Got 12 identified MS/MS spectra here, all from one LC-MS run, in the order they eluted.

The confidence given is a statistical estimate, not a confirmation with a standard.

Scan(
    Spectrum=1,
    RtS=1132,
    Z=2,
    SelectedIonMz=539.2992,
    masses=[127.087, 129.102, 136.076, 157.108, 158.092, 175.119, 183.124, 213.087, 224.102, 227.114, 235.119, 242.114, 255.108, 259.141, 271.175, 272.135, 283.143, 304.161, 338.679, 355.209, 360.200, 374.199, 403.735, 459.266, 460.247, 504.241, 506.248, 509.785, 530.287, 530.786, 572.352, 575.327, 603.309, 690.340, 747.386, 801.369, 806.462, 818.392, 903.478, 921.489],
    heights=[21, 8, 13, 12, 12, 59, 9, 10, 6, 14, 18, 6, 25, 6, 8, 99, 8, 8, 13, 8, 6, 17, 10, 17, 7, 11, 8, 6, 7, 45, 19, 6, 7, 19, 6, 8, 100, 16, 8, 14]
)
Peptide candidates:
#1 RDPHLGAVGR: 99%
Explained peaks: 806.462 y8, 272.135 b2, 175.119 y1, 530.786 p-NH3 2+, 255.108 b2-NH3, 572.352 y6, 235.119 int(PH), 374.199 b7 2+, 459.266 y5, 921.489 y9, 338.679 b6 2+, 158.092 y1-NH3, 157.108 y1-H2O, 213.087 int(DP), 403.735 y8 2+, 355.209 y7 2+, 903.478 b9, 506.248 b4, 575.327 int(PHLGAV), 747.386 b7

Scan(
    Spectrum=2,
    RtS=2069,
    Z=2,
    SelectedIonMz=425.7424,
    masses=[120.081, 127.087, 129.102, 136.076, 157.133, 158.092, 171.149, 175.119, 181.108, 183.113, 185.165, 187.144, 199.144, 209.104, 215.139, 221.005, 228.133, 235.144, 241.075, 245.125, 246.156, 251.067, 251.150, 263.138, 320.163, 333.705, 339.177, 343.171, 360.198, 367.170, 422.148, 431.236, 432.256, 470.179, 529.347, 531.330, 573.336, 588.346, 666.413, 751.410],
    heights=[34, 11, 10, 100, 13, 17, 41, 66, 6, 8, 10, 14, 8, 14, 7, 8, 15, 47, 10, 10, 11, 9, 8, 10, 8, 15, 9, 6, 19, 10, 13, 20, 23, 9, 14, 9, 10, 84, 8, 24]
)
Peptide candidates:
#1 VYGVAVSR: 99%
Explained peaks: 136.076 immonium Y, 588.346 y6, 175.119 y1, 235.144 a2, 751.410 y7, 432.256 y4, 158.092 y1-NH3, 228.133 int(GVA), 263.138 b2, 531.330 y5, 320.163 b3

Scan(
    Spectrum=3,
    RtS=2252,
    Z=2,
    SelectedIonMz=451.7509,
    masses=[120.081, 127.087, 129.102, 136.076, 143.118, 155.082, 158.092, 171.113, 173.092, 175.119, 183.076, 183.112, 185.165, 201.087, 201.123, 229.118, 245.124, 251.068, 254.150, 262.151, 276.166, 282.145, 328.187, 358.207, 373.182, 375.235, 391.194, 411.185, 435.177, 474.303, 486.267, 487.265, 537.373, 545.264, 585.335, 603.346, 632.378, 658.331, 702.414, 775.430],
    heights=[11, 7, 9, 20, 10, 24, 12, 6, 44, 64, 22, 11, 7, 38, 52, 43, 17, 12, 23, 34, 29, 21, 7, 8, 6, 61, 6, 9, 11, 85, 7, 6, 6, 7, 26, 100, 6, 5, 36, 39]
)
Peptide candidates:
#1 EAVEVLSR: 99%
Explained peaks: 603.346 y5, 474.303 y4, 175.119 y1, 375.235 y3, 201.123 int(LS), 173.092 a2, 229.118 int(VE), 201.087 b2, 702.414 y6, 262.151 y2, 585.335 y5-H2O, 183.076 b2-H2O, 282.145 b3-H2O, 245.124 y2-NH3, 158.092 y1-NH3, 183.112 int(LS-H2O), 143.118 int(AV-CO), 411.185 b4-H2O, 358.207 y3-NH3, 328.187 int(VEV), 171.113 int(AV)

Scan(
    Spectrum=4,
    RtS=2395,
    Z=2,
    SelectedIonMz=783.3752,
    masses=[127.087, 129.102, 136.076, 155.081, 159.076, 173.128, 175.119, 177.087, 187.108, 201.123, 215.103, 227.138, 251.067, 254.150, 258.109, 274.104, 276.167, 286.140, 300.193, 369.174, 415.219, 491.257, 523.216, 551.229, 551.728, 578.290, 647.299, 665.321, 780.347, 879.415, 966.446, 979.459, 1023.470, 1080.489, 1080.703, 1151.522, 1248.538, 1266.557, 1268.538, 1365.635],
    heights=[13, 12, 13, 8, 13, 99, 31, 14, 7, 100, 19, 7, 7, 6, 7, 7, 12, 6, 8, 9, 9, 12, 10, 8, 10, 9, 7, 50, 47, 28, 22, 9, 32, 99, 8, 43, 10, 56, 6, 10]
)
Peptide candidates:
#1 SLVDAGGSVDSSGTSAR: 99%
Explained peaks: 201.123 b2, 173.128 a2, 1080.489 y12, 1266.557 y14, 665.321 y7, 780.347 y8, 1151.522 y13, 1023.470 y11, 175.119 y1, 879.415 y9, 966.446 y10, 215.103 int(VD), 159.076 int(GT), 491.257 y5, 1248.538 y14-H2O, 1365.635 y15, 415.219 b4, 578.290 y6, 300.193 b3, 187.108 int(SV), 286.140 int(VDA)

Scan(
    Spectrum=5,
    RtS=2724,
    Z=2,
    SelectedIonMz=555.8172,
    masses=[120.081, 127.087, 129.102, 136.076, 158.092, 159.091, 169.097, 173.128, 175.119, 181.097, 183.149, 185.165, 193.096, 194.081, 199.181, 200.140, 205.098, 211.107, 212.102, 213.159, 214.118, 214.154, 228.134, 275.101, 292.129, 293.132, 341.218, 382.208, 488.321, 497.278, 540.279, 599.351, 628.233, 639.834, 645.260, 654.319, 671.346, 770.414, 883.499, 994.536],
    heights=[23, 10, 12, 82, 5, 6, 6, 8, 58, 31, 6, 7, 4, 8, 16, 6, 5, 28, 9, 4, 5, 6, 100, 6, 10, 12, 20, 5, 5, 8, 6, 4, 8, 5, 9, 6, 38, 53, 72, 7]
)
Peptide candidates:
#1 VQIVNPAVDR: 90%
Explained peaks: 228.134 b2, 883.499 y8, 175.119 y1, 770.414 y7, 671.346 y6, 211.107 b2-NH3, 341.218 b3, 212.102 int(NP), 497.278 y9-H2O 2+, 994.536 y9-NH3, 185.165 int(IV-CO), 540.279 y5-NH3, 200.140 a2, 654.319 y6-NH3, 169.097 int(PA), 158.092 y1-NH3, 382.208 int(VNPA), 214.118 int(VN), 213.159 int(IV)

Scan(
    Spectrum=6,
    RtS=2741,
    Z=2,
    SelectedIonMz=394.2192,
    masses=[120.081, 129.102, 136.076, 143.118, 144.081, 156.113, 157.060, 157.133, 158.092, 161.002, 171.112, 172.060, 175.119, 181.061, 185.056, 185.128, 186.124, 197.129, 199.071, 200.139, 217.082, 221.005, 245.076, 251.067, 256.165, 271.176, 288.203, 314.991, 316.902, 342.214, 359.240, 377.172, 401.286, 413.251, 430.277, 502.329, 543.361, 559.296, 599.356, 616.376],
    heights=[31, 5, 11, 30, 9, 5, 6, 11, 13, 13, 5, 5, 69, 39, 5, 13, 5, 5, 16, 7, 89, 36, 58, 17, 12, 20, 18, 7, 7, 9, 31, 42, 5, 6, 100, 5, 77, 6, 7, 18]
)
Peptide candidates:
#1 DELAALR: 98%
Explained peaks: 430.277 y4, 217.082 a2, 543.361 y5, 175.119 y1, 245.076 b2, 359.240 y3, 271.176 y2-NH3, 288.203 y2, 158.092 y1-NH3, 185.128 int(LA), 256.165 int(LAA), 157.133 int(LA-CO), 342.214 y3-NH3, 413.251 y4-NH3

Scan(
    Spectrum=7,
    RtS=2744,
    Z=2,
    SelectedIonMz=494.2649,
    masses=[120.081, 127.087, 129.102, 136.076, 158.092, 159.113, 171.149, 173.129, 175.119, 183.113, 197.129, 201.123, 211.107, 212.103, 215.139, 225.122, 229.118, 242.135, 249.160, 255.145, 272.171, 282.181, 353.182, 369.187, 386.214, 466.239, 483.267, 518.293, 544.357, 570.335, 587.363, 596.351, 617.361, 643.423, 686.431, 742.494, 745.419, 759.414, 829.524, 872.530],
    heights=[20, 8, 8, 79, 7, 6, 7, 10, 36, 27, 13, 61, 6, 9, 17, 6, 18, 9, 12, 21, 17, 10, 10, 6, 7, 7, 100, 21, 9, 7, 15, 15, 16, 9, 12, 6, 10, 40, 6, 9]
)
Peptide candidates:
#1 EVYLPNPR: 99%
Explained peaks: 483.267 y4, 136.076 immonium Y, 201.123 a2, 759.414 y6, 175.119 y1, 255.145 y2-NH3, 229.118 b2, 272.171 y2, 596.351 y5, 242.135 y4 2+, 212.103 int(PN), 466.239 y4-NH3, 386.214 y3, 158.092 y1-NH3, 369.187 y3-NH3, 211.107 b2-H2O

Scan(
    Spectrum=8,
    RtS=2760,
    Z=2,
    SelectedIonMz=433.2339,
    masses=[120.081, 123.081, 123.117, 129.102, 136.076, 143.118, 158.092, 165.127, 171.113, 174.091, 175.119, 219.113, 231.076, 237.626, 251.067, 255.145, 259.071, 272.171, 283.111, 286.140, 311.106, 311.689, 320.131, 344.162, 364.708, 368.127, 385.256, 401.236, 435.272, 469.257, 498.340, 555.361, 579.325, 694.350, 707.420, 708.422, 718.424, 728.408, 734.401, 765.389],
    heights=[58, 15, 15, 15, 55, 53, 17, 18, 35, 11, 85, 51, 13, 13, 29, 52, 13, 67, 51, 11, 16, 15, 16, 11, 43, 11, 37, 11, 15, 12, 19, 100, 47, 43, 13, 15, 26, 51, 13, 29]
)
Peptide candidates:
#1 M[Oxidation]YGIIPR: 99%
Explained peaks: 555.361 y5, 175.119 y1, 272.171 y2, 136.076 immonium Y, 143.118 int(GI-CO), 255.145 y2-NH3, 283.111 a2, 385.256 y3, 171.113 int(GI), 718.424 y6, 498.340 y4, 158.092 y1-NH3, 311.106 b2, 368.127 b3, 401.236 p-CH4SO 2+

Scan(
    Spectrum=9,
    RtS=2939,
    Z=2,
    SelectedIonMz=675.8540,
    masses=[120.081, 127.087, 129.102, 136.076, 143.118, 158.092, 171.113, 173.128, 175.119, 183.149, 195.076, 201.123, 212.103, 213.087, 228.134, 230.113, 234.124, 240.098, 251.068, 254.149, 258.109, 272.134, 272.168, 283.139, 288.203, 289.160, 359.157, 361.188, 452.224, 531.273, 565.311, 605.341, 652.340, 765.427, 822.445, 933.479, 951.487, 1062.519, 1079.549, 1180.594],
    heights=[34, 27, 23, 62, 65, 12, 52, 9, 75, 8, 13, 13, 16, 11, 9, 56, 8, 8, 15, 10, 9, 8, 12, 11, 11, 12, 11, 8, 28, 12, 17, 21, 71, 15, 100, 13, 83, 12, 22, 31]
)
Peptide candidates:
#1 AVTQEGLSIYNR: 99%
Explained peaks: 822.445 y7, 951.487 y8, 175.119 y1, 652.340 y5, 143.118 a2, 136.076 immonium Y, 230.113 int(TQ), 171.113 b2, 1180.594 y10, 452.224 y3, 1079.549 y9, 565.311 y4, 212.103 int(TQ-H2O), 765.427 y6, 933.479 y8-H2O, 201.123 int(VT), 158.092 y1-NH3, 531.273 y9-H2O 2+, 1062.519 y9-NH3, 289.160 y2, 359.157 int(TQE), 254.149 b3-H2O, 173.128 int(VT-CO), 258.109 int(QE), 240.098 int(QE-H2O), 272.134 y2-NH3

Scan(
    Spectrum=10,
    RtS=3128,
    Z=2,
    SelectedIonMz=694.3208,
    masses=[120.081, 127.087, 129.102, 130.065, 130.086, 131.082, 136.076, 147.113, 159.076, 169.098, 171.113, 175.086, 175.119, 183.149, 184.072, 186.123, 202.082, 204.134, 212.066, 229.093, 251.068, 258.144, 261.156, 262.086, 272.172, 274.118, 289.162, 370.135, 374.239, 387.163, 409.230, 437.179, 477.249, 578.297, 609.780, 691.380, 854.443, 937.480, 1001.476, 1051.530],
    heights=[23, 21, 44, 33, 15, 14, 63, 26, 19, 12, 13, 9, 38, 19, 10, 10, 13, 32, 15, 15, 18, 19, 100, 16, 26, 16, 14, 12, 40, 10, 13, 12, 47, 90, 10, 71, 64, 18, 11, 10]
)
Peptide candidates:
#1 ASNNM[+15.9949]YLTCLGGK: 90%
Explained peaks: 261.156 y3, 578.297 y6, 691.380 y7, 854.443 y8, 136.076 immonium Y, 477.249 y5, 129.102 y1-H2O, 374.239 y4, 204.134 y2, 147.113 y1, 159.076 b2, 937.480 y9-CH4SO, 262.086 int(NM[+15.9949]), 229.093 int(NN), 130.086 y1-NH3, 131.082 a2, 202.082 int(SN), 171.113 int(LG), 370.135 b4-NH3, 1001.476 y9, 1051.530 y10-CH4SO, 186.123 y2-H2O, 387.163 b4, 184.072 int(SN-H2O)

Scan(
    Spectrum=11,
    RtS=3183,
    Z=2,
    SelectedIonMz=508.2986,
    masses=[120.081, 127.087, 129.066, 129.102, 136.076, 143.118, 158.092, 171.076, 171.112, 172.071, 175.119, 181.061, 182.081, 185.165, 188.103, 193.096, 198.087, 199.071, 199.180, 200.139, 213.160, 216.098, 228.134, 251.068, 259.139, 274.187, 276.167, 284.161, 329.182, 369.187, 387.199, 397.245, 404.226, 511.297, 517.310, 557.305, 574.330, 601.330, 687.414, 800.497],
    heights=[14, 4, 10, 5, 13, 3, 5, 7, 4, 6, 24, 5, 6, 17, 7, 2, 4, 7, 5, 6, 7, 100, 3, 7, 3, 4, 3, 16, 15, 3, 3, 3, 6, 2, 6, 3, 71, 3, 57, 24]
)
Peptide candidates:
#1 TNILGLQTR: 99%
Explained peaks: 216.098 b2, 574.330 y5, 687.414 y6, 800.497 y7, 175.119 y1, 329.182 b3, 199.071 b2-NH3, 188.103 a2, 517.310 y4, 200.139 int(NI-CO), 404.226 y3, 158.092 y1-NH3, 171.112 int(LG), 198.087 b2-H2O, 387.199 y3-NH3, 276.167 y2, 259.139 y2-NH3, 143.118 int(LG-CO), 557.305 y5-NH3, 228.134 int(NI)

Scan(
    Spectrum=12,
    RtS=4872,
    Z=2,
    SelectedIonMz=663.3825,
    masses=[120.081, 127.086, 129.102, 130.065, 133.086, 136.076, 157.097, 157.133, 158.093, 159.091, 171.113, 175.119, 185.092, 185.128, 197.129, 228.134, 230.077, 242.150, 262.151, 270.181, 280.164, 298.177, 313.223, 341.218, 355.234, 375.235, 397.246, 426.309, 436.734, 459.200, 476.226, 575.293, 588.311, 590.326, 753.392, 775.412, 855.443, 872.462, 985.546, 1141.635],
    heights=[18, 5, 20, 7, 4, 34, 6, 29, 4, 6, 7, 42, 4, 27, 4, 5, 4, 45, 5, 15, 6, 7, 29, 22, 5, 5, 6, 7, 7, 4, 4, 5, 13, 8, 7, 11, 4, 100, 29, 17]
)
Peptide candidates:
#1 ALGVLPSLVWDR: 99%
Explained peaks: 872.462 y7, 242.150 b3, 175.119 y1, 313.223 a4, 985.546 y8, 157.133 a2, 185.128 b2, 341.218 b4, 129.102 int(GV-CO), 1141.635 y10, 270.181 int(LGV), 775.412 y6, 436.734 y7 2+, 298.177 int(LPS), 171.113 int(LG), 159.091 immonium W, 280.164 int(LPS-H2O), 397.246 int(VLPS), 157.097 int(GV), 575.293 y4, 476.226 y3, 459.200 y3-NH3, 855.443 y7-NH3, 158.093 y1-NH3, 185.092 int(PS)

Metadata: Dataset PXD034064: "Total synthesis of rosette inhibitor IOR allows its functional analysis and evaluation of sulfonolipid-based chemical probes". Photoaffinity probe (7.5 µM) labelling with UV crosslinking, then click chemistry to biotin-TAMRA. Streptavidin enrichment with on-bead trypsin/Lys-C digestion, or in-gel digestion. Nano-LC on a 50 cm C18 column, DDA on Q Exactive Plus/HF. The enzyme used for digestion was trypsin.